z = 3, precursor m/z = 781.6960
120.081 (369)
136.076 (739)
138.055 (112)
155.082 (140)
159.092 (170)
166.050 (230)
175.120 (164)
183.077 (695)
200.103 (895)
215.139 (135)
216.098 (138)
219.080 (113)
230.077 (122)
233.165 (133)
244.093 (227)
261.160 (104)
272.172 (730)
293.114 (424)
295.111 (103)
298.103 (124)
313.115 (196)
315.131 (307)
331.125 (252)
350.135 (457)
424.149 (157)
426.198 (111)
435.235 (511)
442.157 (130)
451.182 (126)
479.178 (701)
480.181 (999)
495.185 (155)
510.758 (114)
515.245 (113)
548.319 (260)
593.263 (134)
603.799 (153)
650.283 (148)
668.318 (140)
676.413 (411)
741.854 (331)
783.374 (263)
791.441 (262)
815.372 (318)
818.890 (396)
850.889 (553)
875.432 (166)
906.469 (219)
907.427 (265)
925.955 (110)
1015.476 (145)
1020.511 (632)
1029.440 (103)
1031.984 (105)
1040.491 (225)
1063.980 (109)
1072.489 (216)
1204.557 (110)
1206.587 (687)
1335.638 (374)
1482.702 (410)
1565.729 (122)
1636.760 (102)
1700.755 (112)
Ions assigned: 175.120: y1 +R | 272.172: y2 +P | 435.235: y3 +Y | 548.319: y4 +L | 676.413: y5 +K | 791.441: y6 +D | 906.469: y7 +D | 1020.511: y8 +N | 510.758: y8^2+ | 1206.587: y9 +W | 603.799: y9^2+ | 1335.638: y10 +E | 668.318: y10^2+ | 1482.702: y11 +F | 741.854: y11^2+ | 815.372: y12^2+ +M(+15.99) | 850.889: y13^2+ +A | 907.427: y14^2+ +L | 1072.489: y17^2+ +DNT | 200.103: b2 +AQ | 315.131: b3 +D | 1565.729: y12-64 | 783.374: y12-64^2+ | 818.890: y13-64^2+ | 875.432: y14-64^2+ | 1040.491: y17-64^2+ | 1063.980: y17-17^2+ | 183.077: b2-17 | 298.103: b3-17 | 215.139: int TL | 216.098: int NT | 219.080: int AM(+15.99) | 230.077: int DN | 244.093: int QD | 295.111: int M(+15.99)F | 313.115: int DNT-18 | 331.125: int DNT | 120.081: immonium F | 136.076: immonium Y | 159.092: immonium W
Candidate: AQDNTLAM(+15.99)FEWNDDKLYPR (99%)
Matched intensity: 71% | Backbone bonds with an ion: 16 of 18 | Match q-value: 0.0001 | Cleavage: one end was not made by the enzyme | Order not shown by the fragments: A1-Q2, N4-T5

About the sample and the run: This one is from Actinia fragacea. Proteome survey of the sea anemone Actinia fragacea, comparing the venomous nematocyst extract with four tissues (acrorhagi, tentacles, mesenteric filaments, column) and mucus secretion. Nematocysts were isolated from pooled tentacles of specimen batches, and tissues and mucus were dissected from three specimens, to catalogue toxins, antimicrobial peptides and other bioactive proteins. Sample conditions: extract: SDT buffer protein extract, trypsin digest. Proteolysis: trypsin. Instrument and fragmentation method: Q Exactive HF, HCD.